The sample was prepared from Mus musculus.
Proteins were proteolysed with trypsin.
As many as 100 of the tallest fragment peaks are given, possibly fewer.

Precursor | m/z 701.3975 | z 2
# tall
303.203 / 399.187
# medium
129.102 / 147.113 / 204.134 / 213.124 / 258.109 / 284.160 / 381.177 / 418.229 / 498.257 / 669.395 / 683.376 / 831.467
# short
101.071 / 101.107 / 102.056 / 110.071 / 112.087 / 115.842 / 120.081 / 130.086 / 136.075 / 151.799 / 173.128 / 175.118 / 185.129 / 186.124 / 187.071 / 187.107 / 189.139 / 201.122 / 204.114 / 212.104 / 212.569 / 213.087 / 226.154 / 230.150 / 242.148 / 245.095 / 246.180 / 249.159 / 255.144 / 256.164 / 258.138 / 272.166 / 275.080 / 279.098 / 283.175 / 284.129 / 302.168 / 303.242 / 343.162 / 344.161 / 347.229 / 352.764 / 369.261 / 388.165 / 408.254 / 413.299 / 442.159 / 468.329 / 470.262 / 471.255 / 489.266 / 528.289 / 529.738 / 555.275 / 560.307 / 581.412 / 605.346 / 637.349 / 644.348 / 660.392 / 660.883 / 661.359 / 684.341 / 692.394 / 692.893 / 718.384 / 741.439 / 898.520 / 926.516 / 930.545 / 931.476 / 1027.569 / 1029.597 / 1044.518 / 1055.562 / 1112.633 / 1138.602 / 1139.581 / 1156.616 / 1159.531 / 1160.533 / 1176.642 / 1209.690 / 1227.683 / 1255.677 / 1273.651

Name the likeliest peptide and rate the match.
RIVVLC(cam)GQETVK (confidence 0.99)

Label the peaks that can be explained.
147.113 [y1] | 246.180 [y2] | 347.229 [y3] | 661.359 [y6] | 369.261 [b3] | 468.329 [b4] | 581.412 [b5] | 741.439 [b6] | 926.516 [b8] | 1055.562 [b9] | 528.289 [b9^2+] | 1156.616 [b10] | 1255.677 [b11] | 129.102 [y1-H2O] | 130.086 [y1-NH3] | 1227.683 [y11-H2O] | 1138.602 [b10-H2O] | 1139.581 [b10-NH3] | 1027.569 [a9] | 692.394 [parent-H2O^2+] | 692.893 [parent-NH3^2+] | 101.071 [immonium Q] | 101.107 [immonium K] | 102.056 [immonium E] | 112.087 [immonium R-NH3]

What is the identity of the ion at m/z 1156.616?
At m/z 1156.616 the ion is b10, which denotes the first 10 residues (RIVVLCGQET), charge 1+.

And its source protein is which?
Cytochrome P450 2A4 (Cyp2a4, P15392), residues 77 to 88.